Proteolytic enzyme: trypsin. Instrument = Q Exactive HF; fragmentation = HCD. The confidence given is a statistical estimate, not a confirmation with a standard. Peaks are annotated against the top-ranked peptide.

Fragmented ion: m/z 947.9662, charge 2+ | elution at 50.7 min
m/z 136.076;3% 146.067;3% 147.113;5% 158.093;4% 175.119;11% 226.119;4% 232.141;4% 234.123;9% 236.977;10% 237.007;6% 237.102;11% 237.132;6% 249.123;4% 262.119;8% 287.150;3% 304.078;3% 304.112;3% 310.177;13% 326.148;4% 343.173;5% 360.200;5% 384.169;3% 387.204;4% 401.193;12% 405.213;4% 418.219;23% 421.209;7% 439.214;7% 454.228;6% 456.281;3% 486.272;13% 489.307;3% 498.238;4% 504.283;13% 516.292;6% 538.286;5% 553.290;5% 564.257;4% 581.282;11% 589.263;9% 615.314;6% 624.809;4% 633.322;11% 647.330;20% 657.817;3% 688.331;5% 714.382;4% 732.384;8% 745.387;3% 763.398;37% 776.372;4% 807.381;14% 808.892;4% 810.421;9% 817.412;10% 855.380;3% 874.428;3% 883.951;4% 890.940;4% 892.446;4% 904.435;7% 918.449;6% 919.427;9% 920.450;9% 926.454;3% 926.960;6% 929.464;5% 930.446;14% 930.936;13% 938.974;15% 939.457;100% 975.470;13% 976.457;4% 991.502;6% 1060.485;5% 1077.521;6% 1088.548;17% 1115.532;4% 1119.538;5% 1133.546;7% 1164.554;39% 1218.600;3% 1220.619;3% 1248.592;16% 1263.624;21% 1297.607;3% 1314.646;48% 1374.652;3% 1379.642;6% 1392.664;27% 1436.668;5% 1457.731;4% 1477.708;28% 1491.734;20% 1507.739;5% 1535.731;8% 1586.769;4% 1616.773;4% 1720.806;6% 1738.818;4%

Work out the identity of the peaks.
175.119 [y1]; 232.141 [y2]; 360.200 [y3]; 516.292 [y5]; 647.330 [y6]; 776.372 [y7]; 904.435 [y8]; 975.470 [y9]; 1088.548 [y10]; 1314.646 [y12]; 657.817 [y12²⁺]; 1477.708 [y13]; 817.412 [y14²⁺]; 890.940 [y15²⁺]; 262.119 [b2]; 418.219 [b3]; 581.282 [b4]; 807.381 [b6]; 920.450 [b7]; 991.502 [b8]; 1248.592 [b10]; 624.809 [b10²⁺]; 1379.642 [b11]; 1436.668 [b12]; 1535.731 [b13]; 1720.806 [b15]; 158.093 [y1-NH3]; 343.173 [y3-NH3]; 1297.607 [y12-NH3]; 1616.773 [y14-NH3]; 808.892 [y14-NH3²⁺]; 401.193 [b3-NH3]; 564.257 [b4-NH3]; 234.123 [a2]; 553.290 [a4]; 1507.739 [a13]; 938.974 [parent-H2O²⁺]; 939.457 [parent-NH3²⁺]; 136.076 [Y immonium]

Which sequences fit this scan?
NFRYPEIAQEMGVQGR
Est. probability: 99%